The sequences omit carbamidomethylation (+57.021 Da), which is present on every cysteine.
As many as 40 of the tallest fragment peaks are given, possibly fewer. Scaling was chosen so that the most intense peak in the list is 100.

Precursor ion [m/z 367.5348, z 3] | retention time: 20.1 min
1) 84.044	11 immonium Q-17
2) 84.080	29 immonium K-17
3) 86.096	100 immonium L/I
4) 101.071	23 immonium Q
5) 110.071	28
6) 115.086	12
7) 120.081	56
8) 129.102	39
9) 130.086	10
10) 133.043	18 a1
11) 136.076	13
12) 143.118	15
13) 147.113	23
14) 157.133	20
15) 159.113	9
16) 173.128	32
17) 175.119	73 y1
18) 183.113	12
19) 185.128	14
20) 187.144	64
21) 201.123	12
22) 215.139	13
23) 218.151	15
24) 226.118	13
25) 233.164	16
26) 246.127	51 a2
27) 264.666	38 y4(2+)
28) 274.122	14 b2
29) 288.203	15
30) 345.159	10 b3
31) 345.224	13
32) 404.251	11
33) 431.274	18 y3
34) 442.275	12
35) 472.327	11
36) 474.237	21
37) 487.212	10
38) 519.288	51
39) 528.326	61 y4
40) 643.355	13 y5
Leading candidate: CLALDPQKR
Chance of being right: 0.99
Matched intensity: 45% | Bonds covered: 6 of 8 | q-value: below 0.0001 | Stretches of unproven order: C1-L2, Q7-K8

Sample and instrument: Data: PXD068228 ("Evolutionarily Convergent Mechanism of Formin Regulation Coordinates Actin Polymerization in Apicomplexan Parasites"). Biological source: Toxoplasma gondii ME49. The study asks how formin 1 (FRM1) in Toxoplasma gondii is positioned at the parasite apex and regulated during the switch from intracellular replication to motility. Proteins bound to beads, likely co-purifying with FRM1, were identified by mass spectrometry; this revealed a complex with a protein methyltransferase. Experimental condition: strain: ME49; extract: in-gel tryptic digest. enzyme=trypsin. Tandem mass spectra were obtained on Orbitrap Eclipse.